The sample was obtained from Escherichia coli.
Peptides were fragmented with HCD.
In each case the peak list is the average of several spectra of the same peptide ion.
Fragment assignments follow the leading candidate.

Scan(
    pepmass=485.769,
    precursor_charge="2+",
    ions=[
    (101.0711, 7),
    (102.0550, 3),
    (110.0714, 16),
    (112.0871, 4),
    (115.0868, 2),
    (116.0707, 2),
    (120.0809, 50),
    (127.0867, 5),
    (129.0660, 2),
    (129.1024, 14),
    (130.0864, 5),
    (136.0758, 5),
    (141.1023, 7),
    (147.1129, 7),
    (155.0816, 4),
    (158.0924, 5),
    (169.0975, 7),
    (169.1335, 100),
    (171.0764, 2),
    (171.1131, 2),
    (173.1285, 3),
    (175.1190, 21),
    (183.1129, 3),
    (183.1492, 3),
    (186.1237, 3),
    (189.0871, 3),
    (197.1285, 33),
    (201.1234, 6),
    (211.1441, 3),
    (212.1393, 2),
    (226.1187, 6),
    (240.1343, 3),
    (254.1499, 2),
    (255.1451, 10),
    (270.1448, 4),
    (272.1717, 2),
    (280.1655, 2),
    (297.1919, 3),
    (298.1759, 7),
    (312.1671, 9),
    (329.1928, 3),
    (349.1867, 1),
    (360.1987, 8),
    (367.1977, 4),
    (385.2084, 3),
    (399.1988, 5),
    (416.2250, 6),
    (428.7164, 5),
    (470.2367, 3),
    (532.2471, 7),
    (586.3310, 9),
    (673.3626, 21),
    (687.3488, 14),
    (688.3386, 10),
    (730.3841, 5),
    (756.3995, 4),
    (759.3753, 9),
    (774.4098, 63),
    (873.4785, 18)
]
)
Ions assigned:
y1	175.1190
y2	272.1717
y3	329.1928
y4	416.2250
y6	586.3310
y7	673.3626
y8	774.4098
y9	873.4785
b2	197.1285
b3	298.1759
b4	385.2084
y1-17	158.0924
y2-17	255.1451
y3-17	312.1671
y4-17	399.1988
y5-17	470.2367
y8-18	756.3995
b3-18	280.1655
b4-18	367.1977
a2	169.1335
int. GP-28	127.0867
int. GP	155.0816
int. TS-18	171.0764
int. VA	171.1131
int. VT-28	173.1285
int. VT-18	183.1129
int. TS	189.0871
int. VT	201.1234
R-17 immonium	112.0871
Assignment: PVTSVASGPR
How sure: secure
PTMs: none
Elemental formula: C41H71N13O14